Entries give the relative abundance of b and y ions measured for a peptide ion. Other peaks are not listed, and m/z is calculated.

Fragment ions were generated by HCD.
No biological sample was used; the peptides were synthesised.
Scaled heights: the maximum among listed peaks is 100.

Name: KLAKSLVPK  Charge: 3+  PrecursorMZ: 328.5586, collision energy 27
147.113=22.1 = y1
242.186=2.0 = b2
244.166=100.0 = y2
272.179=2.4 = y5(2+)
313.223=9.0 = b3
336.226=8.0 = y6(2+)
343.234=28.9 = y3
370.755=2.6 = b7(2+)
371.745=10.2 = y7(2+)
419.281=3.9 = b8(2+)
428.287=31.9 = y8(2+)
441.318=6.7 = b4
456.318=6.4 = y4
543.350=13.6 = y5
641.434=2.4 = b6
671.445=7.7 = y6
740.503=5.2 = b7
742.482=6.4 = y7

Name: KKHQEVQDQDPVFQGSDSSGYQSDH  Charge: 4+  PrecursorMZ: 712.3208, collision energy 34
129.102=48.3 = b2(2+)
156.077=100.0 = y1
257.197=4.4 = b2
271.104=9.4 = y2
358.136=18.1 = y3
439.746=5.6 = b7(2+)
486.194=9.1 = y4
561.289=5.6 = b9(2+)
618.802=42.0 = b10(2+)
649.258=9.1 = y5
667.328=22.9 = b11(2+)
706.279=26.9 = y6
716.863=53.4 = b12(2+)
790.397=16.4 = b13(2+)
793.311=14.1 = y7
830.382=5.9 = b22(3+)
854.426=7.6 = b14(2+)
880.343=13.5 = y8
882.937=3.8 = b15(2+)
995.370=5.8 = y9
1098.459=8.1 = y20(2+)
1139.424=7.8 = y11
1236.597=6.0 = b10

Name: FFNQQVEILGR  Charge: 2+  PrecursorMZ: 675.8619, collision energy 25
175.119=8.0 = y1
232.140=61.1 = y2
295.144=54.3 = b2
345.224=55.4 = y3
409.187=21.5 = b3
458.309=35.7 = y4
471.772=6.2 = y8(2+)
528.793=48.7 = y9(2+)
537.246=22.4 = b4
587.351=83.1 = y5
602.328=19.3 = y10(2+)
665.304=19.9 = b5
686.420=100.0 = y6
764.373=12.7 = b6
814.478=88.1 = y7
893.415=7.7 = b7
942.537=52.8 = y8
1006.499=8.3 = b8
1056.580=95.3 = y9
1119.583=7.0 = b9
1176.605=1.3 = b10
1203.648=5.3 = y10

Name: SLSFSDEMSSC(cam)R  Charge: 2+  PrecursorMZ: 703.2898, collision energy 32
175.119=11.7 = y1
201.123=53.5 = b2
288.155=23.0 = b3
335.150=4.8 = y2
422.182=12.9 = y3
435.224=1.0 = b4
509.214=37.5 = y4
522.256=1.1 = b5
559.716=1.3 = y9(2+)
640.254=38.1 = y5
769.297=37.0 = y6
884.324=41.5 = y7
971.356=100.0 = y8
1118.424=37.6 = y9
1205.456=75.8 = y10

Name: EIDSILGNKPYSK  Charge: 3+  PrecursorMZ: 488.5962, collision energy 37
147.113=28.2 = y1
199.108=5.1 = y3(2+)
234.145=25.1 = y2
243.134=7.4 = b2
397.208=24.6 = y3
397.214=24.6 = y7(2+)
453.756=34.0 = y8(2+)
494.261=100.0 = y4
510.298=8.6 = y9(2+)
553.814=3.3 = y10(2+)
611.327=6.3 = y11(2+)
622.356=12.0 = y5
736.399=8.6 = y6
793.420=68.9 = y7
906.504=42.1 = y8

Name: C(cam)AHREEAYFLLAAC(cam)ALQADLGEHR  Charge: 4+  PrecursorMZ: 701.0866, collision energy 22
175.119=6.5 = y1
232.075=5.7 = b2
306.167=4.2 = y5(2+)
392.164=5.9 = b6(2+)
427.682=16.0 = b7(2+)
498.242=9.7 = y4
508.924=8.3 = y14(3+)
509.214=41.3 = b8(2+)
519.770=6.1 = y9(2+)
546.619=6.4 = y15(3+)
555.289=6.0 = y10(2+)
582.748=59.2 = b9(2+)
588.605=4.4 = b15(3+)
595.642=7.6 = y16(3+)
611.326=8.3 = y5
635.304=25.1 = y11(2+)
639.290=95.4 = b10(2+)
649.996=6.7 = y17(3+)
670.822=63.8 = y12(2+)
695.832=57.2 = b11(2+)
706.341=100.0 = y13(2+)
726.353=13.4 = y6
731.351=34.9 = b12(2+)
762.883=84.6 = y14(2+)
766.869=9.8 = b13(2+)
797.390=28.0 = y7
819.425=43.2 = y15(2+)
857.424=8.5 = y22(3+)
882.403=12.5 = b15(2+)
892.959=20.3 = y16(2+)
925.449=12.3 = y8
938.945=8.2 = b16(2+)
1017.421=8.7 = b8
1096.007=4.8 = b19(2+)

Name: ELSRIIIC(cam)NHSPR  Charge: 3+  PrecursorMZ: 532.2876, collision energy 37
175.119=100.0 = y1
243.134=9.9 = b2
248.635=21.8 = y4(2+)
272.172=38.9 = y2
359.204=74.5 = y3
385.672=8.6 = y6(2+)
486.267=27.1 = b4
496.263=43.8 = y4
599.351=41.3 = b5
610.306=44.6 = y5
676.864=44.3 = y11(2+)
712.435=46.5 = b6
733.406=13.3 = y12(2+)
770.336=52.8 = y6
825.519=35.2 = b7
883.420=22.6 = y7
1099.593=24.9 = b9